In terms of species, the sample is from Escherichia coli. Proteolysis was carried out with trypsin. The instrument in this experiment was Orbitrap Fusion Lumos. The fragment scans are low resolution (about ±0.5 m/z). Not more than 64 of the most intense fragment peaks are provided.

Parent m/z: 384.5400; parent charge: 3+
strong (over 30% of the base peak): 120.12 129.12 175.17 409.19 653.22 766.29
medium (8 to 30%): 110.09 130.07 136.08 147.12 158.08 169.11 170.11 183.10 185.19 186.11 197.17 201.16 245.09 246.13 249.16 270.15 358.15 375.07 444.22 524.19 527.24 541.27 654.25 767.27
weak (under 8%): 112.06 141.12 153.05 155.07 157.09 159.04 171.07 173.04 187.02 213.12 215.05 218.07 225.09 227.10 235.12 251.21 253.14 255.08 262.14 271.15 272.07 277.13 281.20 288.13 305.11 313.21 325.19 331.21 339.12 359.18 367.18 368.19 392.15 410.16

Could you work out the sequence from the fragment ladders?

For precursor m/z 384.5400 and charge 3+: neutral mass 1150.598 Da.

Here is the y series, read from the C-terminus and starting from water plus a proton (19.018):
y1 175.17: +156.15 = R
y2 262.14: +86.97 = S
y3 409.19: +147.05 = F
y4 524.19: +115.00 = D
y5 653.22: +129.03 = E
y6 766.29: +113.07 = L/I
Beyond the last y ion, up to the whole peptide (MH+): 385.32 = an unread stretch

Sequence with mass gaps: (385.32 Da)LEDFSR. Leu and Ile weigh the same, so both are written L.

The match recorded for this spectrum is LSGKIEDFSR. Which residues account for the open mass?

385.32 Da is LSGK, whose residues add up to 385.233.
Whole peptide: calculated 1150.598 Da, measured 1150.598.

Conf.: confident
Explained peaks: {"120.12": "imm F", "157.09": "y1-H2O", "158.08": "y1-NH3", "173.04": "a2", "175.17": "y1", "183.10": "b2-H2O", "201.16": "b2", "245.09": "y2-NH3", "262.14": "y2", "368.19": "b4-H2O", "392.15": "y3-NH3", "409.19": "y3", "410.16": "y3 M+1", "524.19": "y4", "653.22": "y5", "654.25": "y5 M+1", "766.29": "y6", "767.27": "y6 M+1"}